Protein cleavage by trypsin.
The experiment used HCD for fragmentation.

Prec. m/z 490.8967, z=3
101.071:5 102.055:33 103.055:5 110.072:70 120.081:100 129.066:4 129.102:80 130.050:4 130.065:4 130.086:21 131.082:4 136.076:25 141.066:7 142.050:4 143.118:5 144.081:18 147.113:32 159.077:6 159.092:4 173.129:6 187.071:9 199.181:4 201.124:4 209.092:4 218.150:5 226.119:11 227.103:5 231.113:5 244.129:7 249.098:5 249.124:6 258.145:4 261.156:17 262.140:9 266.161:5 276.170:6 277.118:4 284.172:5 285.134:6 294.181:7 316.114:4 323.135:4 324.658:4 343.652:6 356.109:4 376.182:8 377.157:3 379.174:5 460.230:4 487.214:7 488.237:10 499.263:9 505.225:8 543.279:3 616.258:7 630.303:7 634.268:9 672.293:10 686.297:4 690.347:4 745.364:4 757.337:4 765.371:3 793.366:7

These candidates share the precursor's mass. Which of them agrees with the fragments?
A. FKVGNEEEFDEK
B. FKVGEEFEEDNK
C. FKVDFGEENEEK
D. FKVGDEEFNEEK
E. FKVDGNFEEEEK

B = FKVGEEFEEDNK.

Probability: 99%
Annotated peaks: 147.113 (y1), 261.156 (y2), 131.082 (y2²⁺), 376.182 (y3), 505.225 (y4), 634.268 (y5), 276.170 (b2), 690.347 (b6), 129.102 (y1-H2O), 130.086 (y1-NH3), 244.129 (y2-NH3), 487.214 (y4-H2O), 616.258 (y5-H2O), 316.114 (GEE internal), 102.055 (imm E), 120.081 (imm F)